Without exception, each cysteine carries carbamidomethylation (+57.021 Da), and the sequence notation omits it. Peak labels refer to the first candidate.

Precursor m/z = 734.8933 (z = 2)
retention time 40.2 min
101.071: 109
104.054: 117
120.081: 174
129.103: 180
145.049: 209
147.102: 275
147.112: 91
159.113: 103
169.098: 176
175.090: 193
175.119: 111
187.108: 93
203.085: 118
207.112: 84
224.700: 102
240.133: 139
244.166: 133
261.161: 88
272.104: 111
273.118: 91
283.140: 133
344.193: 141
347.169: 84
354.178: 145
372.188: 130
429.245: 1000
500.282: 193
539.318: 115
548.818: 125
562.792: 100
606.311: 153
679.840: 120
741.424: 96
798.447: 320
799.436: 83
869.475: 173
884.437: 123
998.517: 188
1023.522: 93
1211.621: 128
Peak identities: 101.071 (immonium Q); 129.103 (y1-18); 147.112 (y1); 159.113 (a2); 169.098 (b2-18); 187.108 (b2); 240.133 (b3-18); 273.118 (int. SAGG); 283.140 (int. PGQ); 344.193 (a5); 354.178 (b5-18); 372.188 (b5); 429.245 (y4); 500.282 (y5); 741.424 (y8); 798.447 (y9); 869.475 (y10); 998.517 (y11); 1211.621 (y14)
Suggested sequence: VSAGGVEAGGALAPGQK
Reliability: firm, 99%
Other candidates: none
Mods: none
Molecular formula: C62H105N19O22
Error: +2.6 ppm
Explained intensity: 57%
Bond coverage: 10 of 16
Organism: Chlamydomonas reinhardtii
Precursor neutral mass: 1467.772 Da
Stretches of unproven order: V1-S2, G10-L12, P14-Q16

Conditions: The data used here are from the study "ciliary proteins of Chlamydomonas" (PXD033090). Species sampled: Chlamydomonas reinhardtii. Conditions of this sample: strain: 21gr (CC-1690, mt+); genotype: wild type; material: cilia. Peptides were generated by digestion with trypsin. Which instrument and fragmentation? Q Exactive HF and HCD.